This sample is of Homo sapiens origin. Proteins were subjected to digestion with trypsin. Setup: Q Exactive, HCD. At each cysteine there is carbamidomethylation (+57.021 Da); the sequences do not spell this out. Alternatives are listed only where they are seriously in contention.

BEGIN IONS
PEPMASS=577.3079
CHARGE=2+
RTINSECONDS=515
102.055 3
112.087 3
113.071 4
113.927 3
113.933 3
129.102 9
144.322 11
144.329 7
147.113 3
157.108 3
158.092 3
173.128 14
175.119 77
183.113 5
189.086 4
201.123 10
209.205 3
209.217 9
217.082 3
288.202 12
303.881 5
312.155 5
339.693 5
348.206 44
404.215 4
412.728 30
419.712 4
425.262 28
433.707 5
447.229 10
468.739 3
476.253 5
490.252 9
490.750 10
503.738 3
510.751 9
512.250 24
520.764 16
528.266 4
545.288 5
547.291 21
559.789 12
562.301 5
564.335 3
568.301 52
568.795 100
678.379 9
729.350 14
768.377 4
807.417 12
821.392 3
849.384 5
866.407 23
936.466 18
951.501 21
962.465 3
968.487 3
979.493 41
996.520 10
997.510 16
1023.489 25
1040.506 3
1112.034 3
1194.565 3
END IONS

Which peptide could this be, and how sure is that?
LSEENRHLR [99%]

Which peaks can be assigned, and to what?
immonium E (102.055), immonium R-NH3 (112.087), y1-H2O (157.108), y1-NH3 (158.092), a2 (173.128), y1 (175.119), b2-H2O (183.113), internal SE-CO (189.086), b2 (201.123), internal SE (217.082), y2 (288.202), b3-H2O (312.155), y5-NH3 2+ (339.693), y5 2+ (348.206), y6-NH3 2+ (404.215), y6 2+ (412.728), y3 (425.262), b7 2+ (433.707), y7-NH3 2+ (468.739), b8 2+ (490.252), b8 2+ isotope (490.750), y8-NH3 2+ (512.250), y8 2+ (520.764), y4-NH3 (564.335), precursor-H2O 2+ (568.301), precursor-NH3 2+ (568.795), y5-NH3 (678.379), b6 (729.350), y6-NH3 (807.417), b7-NH3 (849.384), b7 (866.407), y7-NH3 (936.466), a8 (951.501), b8-NH3 (962.465), b8 (979.493), y8-NH3 (1023.489)

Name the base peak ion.
The annotation at m/z 568.795 is precursor-NH3 2+, which stands for the whole peptide after loss of ammonia.

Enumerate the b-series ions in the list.
b2, b6, b7 and b8.